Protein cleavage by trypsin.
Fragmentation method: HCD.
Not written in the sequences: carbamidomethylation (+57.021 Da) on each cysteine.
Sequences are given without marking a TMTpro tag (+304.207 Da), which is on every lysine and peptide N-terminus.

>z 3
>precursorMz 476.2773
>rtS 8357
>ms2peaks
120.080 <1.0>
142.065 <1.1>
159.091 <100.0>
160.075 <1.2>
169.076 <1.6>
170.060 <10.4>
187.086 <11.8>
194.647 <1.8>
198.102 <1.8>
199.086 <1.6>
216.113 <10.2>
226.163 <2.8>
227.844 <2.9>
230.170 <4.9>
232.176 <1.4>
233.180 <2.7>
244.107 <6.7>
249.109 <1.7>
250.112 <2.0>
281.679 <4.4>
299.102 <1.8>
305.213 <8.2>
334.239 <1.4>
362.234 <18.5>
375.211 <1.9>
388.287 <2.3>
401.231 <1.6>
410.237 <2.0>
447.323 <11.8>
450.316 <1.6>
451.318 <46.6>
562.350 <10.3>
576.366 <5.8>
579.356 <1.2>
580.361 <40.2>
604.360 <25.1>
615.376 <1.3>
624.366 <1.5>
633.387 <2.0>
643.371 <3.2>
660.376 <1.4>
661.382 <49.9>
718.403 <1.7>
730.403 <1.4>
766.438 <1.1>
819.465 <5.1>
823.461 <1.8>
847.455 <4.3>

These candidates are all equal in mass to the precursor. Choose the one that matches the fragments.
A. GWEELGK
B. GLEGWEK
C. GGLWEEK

B, that is, GLEGWEK. Matched ions (b and y): 3 for A, 9 for B and 5 for C.

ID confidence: good
Fragment matches:
- immonium W, 159.091
- internal GW-CO, 216.113
- y(1)^2, 226.163
- internal GW, 244.107
- y(2)-H2O^2, 281.679
- intact tag, 305.213
- a(1), 334.239
- b(1), 362.234
- y(3)-NH3^2, 375.211
- a(2), 447.323
- y(1), 451.318
- y(2)-H2O, 562.350
- a(3), 576.366
- y(2), 580.361
- b(3), 604.360
- a(4), 633.387
- b(4)-H2O, 643.371
- b(4), 661.382
- y(3), 766.438
- a(5), 819.465
- y(4), 823.461
- b(5), 847.455